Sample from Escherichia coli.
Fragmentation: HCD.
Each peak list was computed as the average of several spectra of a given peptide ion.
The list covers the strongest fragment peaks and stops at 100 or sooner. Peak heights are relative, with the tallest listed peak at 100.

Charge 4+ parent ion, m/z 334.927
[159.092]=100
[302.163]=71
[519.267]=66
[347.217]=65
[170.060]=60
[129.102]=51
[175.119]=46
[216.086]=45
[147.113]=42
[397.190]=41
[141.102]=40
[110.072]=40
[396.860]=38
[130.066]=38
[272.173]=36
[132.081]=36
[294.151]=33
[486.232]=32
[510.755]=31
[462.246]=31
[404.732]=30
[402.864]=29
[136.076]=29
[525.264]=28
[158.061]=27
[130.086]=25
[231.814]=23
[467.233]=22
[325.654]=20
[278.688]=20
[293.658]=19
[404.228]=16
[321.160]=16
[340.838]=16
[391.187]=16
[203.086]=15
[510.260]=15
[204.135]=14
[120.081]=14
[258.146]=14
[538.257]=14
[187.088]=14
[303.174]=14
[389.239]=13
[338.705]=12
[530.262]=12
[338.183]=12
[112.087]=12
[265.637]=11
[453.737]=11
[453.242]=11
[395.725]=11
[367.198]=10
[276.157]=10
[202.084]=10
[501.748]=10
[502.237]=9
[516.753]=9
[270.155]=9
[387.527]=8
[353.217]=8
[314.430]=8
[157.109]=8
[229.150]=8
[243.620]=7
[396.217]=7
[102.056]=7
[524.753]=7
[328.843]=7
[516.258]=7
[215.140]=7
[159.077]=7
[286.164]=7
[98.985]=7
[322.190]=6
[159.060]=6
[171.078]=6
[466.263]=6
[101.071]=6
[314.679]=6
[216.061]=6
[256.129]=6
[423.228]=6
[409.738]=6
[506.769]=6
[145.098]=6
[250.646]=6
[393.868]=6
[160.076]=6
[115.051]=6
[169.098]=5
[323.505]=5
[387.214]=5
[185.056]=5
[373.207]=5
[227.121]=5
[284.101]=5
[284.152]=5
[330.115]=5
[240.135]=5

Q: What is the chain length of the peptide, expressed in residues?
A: Peptide length = 10 residues.

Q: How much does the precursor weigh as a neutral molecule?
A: By the relation M = (m/z − 1.00728) × 4, M is 1335.679 Da.

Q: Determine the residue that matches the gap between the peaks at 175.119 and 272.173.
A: For a gap of 97.054, the match is proline (P), with residue mass 97.053.

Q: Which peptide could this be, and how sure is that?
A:
  LWNDDHKRPR: almost certain, 99%

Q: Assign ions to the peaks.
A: 159.092 = imm(W), 519.267 = y8++, 347.217 = y5++, 175.119 = y1, 397.190 = b3-NH3, 110.072 = imm(H), 272.173 = y2, 510.755 = y8-NH3++, 462.246 = y7++, 404.732 = y6++, 231.814 = y5+++, 278.688 = y4++, 510.260 = y8-H2O++, 338.705 = y5-NH3++, 112.087 = imm(R-NH3), 453.737 = y7-H2O++ iso1, 453.242 = y7-H2O++, 395.725 = y6-H2O++, 270.155 = y6+++, 157.109 = y1-H2O, 524.753 = b8-NH3++